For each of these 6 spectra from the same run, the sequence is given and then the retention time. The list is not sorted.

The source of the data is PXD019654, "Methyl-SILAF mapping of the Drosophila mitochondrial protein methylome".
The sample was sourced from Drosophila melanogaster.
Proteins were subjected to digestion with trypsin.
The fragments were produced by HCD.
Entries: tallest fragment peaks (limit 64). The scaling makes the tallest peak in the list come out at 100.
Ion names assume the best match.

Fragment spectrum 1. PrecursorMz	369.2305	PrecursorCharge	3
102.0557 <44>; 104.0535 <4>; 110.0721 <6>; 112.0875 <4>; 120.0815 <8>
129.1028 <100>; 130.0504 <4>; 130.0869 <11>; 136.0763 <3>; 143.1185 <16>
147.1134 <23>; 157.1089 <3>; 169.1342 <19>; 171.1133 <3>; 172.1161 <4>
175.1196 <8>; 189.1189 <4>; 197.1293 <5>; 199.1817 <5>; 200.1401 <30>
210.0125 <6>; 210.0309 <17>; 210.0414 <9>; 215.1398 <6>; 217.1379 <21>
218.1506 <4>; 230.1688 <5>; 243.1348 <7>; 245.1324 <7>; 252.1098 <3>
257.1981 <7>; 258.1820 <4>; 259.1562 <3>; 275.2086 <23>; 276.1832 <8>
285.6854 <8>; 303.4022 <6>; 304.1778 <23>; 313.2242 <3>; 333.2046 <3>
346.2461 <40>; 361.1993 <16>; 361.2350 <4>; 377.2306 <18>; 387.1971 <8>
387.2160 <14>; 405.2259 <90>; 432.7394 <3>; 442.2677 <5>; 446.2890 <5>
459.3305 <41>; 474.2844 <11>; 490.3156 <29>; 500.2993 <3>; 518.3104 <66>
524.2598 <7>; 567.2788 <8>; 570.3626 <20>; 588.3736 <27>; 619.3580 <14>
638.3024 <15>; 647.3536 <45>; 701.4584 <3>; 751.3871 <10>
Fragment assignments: 147.1134 -> y1 +K; 275.2086 -> y2 +K; 346.2461 -> y3 +A; 459.3305 -> y4 +L; 230.1688 -> y4^2+; 588.3736 -> y5 +E; 701.4584 -> y6 +L; 304.1778 -> b2 +RF; 405.2259 -> b3 +T; 518.3104 -> b4 +L; 647.3536 -> b5 +E; 129.1028 -> y1-H2O; 130.0869 -> y1-NH3; 257.1981 -> y2-H2O; 258.1820 -> y2-NH3; 570.3626 -> y5-H2O; 285.6854 -> y5-H2O^2+; 387.2160 -> b3-H2O; 500.2993 -> b4-H2O; 276.1832 -> a2; 377.2306 -> a3; 490.3156 -> a4; 619.3580 -> a5; 197.1293 -> internal TL-H2O; 200.1401 -> internal AK; 215.1398 -> internal TL; 243.1348 -> internal LE; 313.2242 -> internal LAK; 442.2677 -> internal ELAK; 102.0557 -> imm E; 112.0875 -> imm R-NH3; 120.0815 -> imm F
Shortlist:
1. RFTLELAKK | confident, 99%
Another precursor seems to contribute: IMLLNHPDR, 3+, precursor 370.20. Ions: 175.1196 -> y1; 245.1324 -> b2; 387.1971 -> y3; 524.2598 -> y4; 638.3024 -> y5; 751.3871 -> y6
RT (min): 71.4

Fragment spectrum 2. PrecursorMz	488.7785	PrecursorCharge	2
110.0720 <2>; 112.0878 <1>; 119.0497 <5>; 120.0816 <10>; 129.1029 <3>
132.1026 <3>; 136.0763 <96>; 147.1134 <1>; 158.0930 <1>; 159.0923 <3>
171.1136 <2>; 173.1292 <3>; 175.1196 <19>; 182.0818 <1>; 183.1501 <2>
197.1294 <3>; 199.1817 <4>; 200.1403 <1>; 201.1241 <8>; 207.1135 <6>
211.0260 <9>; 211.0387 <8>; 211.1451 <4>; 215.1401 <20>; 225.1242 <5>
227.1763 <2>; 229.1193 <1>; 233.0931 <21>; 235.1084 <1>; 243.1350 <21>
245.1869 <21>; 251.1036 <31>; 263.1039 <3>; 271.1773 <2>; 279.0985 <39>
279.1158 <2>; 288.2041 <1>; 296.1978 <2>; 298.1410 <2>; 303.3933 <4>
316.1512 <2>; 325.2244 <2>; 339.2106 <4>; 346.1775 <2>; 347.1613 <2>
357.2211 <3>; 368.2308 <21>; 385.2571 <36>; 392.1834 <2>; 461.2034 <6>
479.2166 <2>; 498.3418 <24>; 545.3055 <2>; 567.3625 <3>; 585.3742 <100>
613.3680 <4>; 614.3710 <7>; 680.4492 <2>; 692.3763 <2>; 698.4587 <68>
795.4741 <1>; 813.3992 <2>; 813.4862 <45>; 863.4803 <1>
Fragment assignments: 175.1196 -> y1 +R; 288.2041 -> y2 +L; 385.2571 -> y3 +P; 498.3418 -> y4 +L; 585.3742 -> y5 +S; 698.4587 -> y6 +I; 813.4862 -> y7 +D; 279.0985 -> b2 +YD; 392.1834 -> b3 +I; 479.2166 -> b4 +S; 158.0930 -> y1-NH3; 271.1773 -> y2-NH3; 368.2308 -> y3-NH3; 567.3625 -> y5-H2O; 680.4492 -> y6-H2O; 795.4741 -> y7-H2O; 461.2034 -> b4-H2O; 251.1036 -> a2; 173.1292 -> internal IS-CO; 183.1501 -> internal LP-CO; 201.1241 -> internal IS; 211.1451 -> internal LP; 229.1193 -> internal DI; 298.1410 -> internal DIS-H2O; 316.1512 -> internal DIS; 112.0878 -> imm R-NH3; 136.0763 -> imm Y
Shortlist:
1. YDISLPLR | confident, 99%
RT (min): 106.3

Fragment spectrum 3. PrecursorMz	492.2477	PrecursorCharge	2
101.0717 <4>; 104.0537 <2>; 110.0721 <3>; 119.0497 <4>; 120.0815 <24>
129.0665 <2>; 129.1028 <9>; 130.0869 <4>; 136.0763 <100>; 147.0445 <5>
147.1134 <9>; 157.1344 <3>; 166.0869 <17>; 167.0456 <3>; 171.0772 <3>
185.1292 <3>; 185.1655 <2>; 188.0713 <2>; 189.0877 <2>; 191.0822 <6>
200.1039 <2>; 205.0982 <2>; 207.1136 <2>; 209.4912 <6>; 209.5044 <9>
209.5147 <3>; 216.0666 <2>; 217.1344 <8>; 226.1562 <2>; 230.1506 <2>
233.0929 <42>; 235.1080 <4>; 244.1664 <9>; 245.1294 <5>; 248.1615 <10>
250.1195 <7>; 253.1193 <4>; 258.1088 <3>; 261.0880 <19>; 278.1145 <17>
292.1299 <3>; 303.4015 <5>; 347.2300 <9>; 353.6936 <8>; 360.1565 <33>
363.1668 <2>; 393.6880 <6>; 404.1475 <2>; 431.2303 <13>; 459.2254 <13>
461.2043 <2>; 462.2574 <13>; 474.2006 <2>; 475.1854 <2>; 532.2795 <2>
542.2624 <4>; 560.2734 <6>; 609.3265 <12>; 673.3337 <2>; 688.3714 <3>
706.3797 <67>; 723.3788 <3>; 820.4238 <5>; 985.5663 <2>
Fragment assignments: 147.1134 -> y1 +K; 248.1615 -> y2 +T; 347.2300 -> y3 +V; 462.2574 -> y4 +D; 609.3265 -> y5 +F; 706.3797 -> y6 +P; 353.6936 -> y6^2+; 820.4238 -> y7 +N; 278.1145 -> b2 +YN; 129.1028 -> y1-H2O; 130.0869 -> y1-NH3; 230.1506 -> y2-H2O; 688.3714 -> y6-H2O; 261.0880 -> b2-NH3; 250.1195 -> a2; 217.1344 -> internal PF-CO; 245.1294 -> internal PF; 360.1565 -> internal PFD; 459.2254 -> internal PFDV; 474.2006 -> internal NPFD; 560.2734 -> internal PFDVT; 120.0815 -> imm F; 136.0763 -> imm Y
Shortlist:
1. YNPFDVTK | confident, 99%
RT (min): 87.2

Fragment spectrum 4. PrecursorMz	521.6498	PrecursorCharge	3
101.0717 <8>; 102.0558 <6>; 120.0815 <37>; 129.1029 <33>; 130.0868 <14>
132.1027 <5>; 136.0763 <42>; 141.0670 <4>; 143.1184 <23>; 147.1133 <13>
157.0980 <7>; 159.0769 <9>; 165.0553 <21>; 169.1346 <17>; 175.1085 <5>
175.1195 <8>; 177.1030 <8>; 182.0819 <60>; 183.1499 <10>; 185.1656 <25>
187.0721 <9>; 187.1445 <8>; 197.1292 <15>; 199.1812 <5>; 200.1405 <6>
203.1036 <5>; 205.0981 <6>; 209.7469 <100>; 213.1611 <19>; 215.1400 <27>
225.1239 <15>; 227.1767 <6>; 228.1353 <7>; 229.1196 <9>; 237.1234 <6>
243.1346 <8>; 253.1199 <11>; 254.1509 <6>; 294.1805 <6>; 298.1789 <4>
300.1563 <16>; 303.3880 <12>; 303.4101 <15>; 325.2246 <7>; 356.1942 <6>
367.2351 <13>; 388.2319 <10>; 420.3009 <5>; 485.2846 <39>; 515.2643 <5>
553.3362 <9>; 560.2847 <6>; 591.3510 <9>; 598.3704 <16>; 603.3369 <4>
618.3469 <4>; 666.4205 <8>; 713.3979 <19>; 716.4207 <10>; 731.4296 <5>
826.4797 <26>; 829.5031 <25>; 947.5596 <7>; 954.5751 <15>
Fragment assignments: 175.1195 -> y1 +R; 388.2319 -> y4 +GVG; 485.2846 -> y5 +P; 598.3704 -> y6 +L; 713.3979 -> y7 +D; 826.4797 -> y8 +L; 954.5751 -> y9 +K; 243.1346 -> b2 +EL; 300.1563 -> b3 +G; 225.1239 -> b2-H2O; 591.3510 -> b6-H2O; 947.5596 -> b9-H2O; 102.0558 -> a1; 215.1400 -> a2; 254.1509 -> internal PGV; 325.2246 -> internal PVK; 367.2351 -> internal GIPV; 553.3362 -> internal PVKLD; 666.4205 -> internal PVKLDL
Shortlist:
1. ELGIPVKLDLPGVGR | confident, 99%
RT (min): 124.1

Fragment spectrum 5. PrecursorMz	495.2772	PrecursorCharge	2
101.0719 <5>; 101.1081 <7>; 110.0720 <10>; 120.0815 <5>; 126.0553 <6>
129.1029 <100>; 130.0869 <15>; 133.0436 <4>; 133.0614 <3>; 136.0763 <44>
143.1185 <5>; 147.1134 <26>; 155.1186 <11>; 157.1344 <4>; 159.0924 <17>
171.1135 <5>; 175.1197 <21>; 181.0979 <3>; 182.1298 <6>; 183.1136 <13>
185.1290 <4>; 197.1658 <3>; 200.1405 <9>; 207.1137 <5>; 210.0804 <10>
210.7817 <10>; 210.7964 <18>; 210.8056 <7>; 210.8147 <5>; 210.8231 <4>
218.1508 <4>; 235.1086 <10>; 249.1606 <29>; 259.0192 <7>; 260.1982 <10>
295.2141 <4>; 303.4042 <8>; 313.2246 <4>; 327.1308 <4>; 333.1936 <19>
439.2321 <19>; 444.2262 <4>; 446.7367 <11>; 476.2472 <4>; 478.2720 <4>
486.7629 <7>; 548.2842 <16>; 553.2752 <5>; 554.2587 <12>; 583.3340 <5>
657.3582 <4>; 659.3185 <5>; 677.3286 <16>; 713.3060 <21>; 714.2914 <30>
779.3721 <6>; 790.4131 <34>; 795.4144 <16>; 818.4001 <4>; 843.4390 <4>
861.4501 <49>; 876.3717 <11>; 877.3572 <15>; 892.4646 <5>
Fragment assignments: 147.1134 -> y1 +K; 333.1936 -> y2 +W; 548.2842 -> y4 +SQ; 677.3286 -> y5 +E; 790.4131 -> y6 +I; 861.4501 -> y7 +A; 200.1405 -> b2 +KA; 313.2246 -> b3 +I; 657.3582 -> b6 +ESQ; 843.4390 -> b7 +W; 129.1029 -> y1-H2O; 130.0869 -> y1-NH3; 444.2262 -> y3-NH3; 659.3185 -> y5-H2O; 182.1298 -> b2-H2O; 183.1136 -> b2-NH3; 295.2141 -> b3-H2O; 101.1081 -> a1; 486.7629 -> prec-NH3^2+; 101.0719 -> imm Q; 159.0924 -> imm W
Shortlist:
1. KAIESQWK | confident, 99%
RT (min): 52.9

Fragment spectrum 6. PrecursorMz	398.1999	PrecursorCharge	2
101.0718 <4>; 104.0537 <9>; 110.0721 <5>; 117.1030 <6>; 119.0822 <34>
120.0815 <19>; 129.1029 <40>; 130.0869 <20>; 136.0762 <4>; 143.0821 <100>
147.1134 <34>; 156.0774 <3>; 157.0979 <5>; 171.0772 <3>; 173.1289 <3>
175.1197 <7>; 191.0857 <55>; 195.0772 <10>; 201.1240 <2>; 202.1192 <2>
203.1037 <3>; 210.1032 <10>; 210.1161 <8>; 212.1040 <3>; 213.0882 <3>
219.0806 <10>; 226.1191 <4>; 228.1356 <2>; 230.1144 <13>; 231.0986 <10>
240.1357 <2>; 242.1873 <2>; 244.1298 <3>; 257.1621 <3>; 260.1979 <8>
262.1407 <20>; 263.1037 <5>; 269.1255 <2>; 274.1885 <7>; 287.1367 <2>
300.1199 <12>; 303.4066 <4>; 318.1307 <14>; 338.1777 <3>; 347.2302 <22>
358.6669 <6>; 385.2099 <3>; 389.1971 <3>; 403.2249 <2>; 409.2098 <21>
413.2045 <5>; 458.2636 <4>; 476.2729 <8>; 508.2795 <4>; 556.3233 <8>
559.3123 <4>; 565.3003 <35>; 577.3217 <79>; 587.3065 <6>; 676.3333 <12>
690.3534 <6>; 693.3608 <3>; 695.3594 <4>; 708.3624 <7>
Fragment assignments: 147.1134 -> y1 +K; 260.1979 -> y2 +L; 347.2302 -> y3 +S; 476.2729 -> y4 +E; 577.3217 -> y5 +T; 708.3624 -> y6 +M; 219.0806 -> b2 +SM; 129.1029 -> y1-H2O; 130.0869 -> y1-NH3; 242.1873 -> y2-H2O; 458.2636 -> y4-H2O; 559.3123 -> y5-H2O; 690.3534 -> y6-H2O; 191.0857 -> a2; 389.1971 -> prec-H2O^2+; 300.1199 -> internal TES-H2O; 318.1307 -> internal TES; 104.0537 -> imm M
Shortlist:
1. SMTESLK | confident, 99%
RT (min): 52.0